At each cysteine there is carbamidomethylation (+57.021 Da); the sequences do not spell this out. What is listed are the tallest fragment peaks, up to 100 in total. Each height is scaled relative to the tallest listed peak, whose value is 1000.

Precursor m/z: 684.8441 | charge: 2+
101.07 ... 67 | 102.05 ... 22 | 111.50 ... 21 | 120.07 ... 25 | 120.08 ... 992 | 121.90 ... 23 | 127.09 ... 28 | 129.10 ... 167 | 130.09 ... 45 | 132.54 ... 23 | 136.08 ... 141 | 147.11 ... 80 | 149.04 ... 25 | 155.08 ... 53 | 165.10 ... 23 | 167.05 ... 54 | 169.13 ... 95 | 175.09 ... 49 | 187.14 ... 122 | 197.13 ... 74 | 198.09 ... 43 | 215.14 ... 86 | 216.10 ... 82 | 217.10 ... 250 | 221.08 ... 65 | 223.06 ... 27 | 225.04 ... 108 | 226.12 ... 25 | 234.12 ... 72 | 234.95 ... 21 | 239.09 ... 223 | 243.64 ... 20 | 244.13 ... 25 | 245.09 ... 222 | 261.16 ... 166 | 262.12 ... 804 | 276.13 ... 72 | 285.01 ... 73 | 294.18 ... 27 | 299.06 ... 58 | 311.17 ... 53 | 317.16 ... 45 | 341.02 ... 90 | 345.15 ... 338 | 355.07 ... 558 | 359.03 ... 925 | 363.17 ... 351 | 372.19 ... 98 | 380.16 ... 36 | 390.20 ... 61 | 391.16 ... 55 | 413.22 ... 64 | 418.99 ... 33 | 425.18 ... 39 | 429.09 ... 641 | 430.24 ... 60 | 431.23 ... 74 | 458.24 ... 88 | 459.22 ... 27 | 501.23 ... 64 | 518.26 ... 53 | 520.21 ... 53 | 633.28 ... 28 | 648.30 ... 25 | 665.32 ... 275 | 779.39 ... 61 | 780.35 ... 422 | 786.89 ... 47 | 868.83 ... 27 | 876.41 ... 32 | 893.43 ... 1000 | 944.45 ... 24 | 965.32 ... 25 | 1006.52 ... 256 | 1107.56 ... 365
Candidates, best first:
  FNTILDFQENK | very high
Modifications: none
Chemical formula: C62H93N15O20
Calculated mass: 1367.6721 Da
Precursor error: +1.1 ppm
Protein match: Hypothetical lipoprotein (Fjoh_3915, A5FCZ6)
Position in protein: 348-358
Species: Flavobacterium johnsoniae
Neutral mass: 1367.674 Da
Residues the ladder does not order: F1-N2
Fragment matches: 893.43 -> y7, 120.08 -> F immonium, 262.12 -> b2, 780.35 -> y6, 1107.56 -> y9, 363.17 -> b3, 345.15 -> b3-H2O, 665.32 -> y5, 1006.52 -> y8, 245.09 -> b2-NH3, 129.10 -> y1-H2O, 261.16 -> y2, 187.14 -> internal TI-CO, 372.19 -> y3-H2O, 458.24 -> b4-H2O, 215.14 -> internal TI, 216.10 -> internal NT, 147.11 -> y1, 197.13 -> internal TI-H2O, 234.12 -> a2, 276.13 -> internal FQ, 101.07 -> Q immonium, 501.23 -> y4-NH3, 390.20 -> y3, 391.16 -> internal DFQ, 518.26 -> y4, 520.21 -> internal DFQE, 130.09 -> y1-NH3, 198.09 -> internal NT-H2O, 876.41 -> y7-NH3, 459.22 -> b4-NH3, 244.13 -> y2-NH3, 648.30 -> y5-NH3, 102.05 -> E immonium

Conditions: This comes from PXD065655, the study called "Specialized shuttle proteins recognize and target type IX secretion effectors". Organism(s): Flavobacterium johnsoniae. Experimental condition: strain: CJ1827 (streptomycin-resistant derivative of ATCC 17061); material: cell lysate; medium: Casitone Yeast Extract (CYE); extract: anti-GFP co-immunoprecipitation after DSSO cross-linking. The proteins had been digested by trypsin. Instrument used: Q Exactive Plus. Peaks come from MaxQuant's processed lists, in which most multiply charged fragments are given as 1+.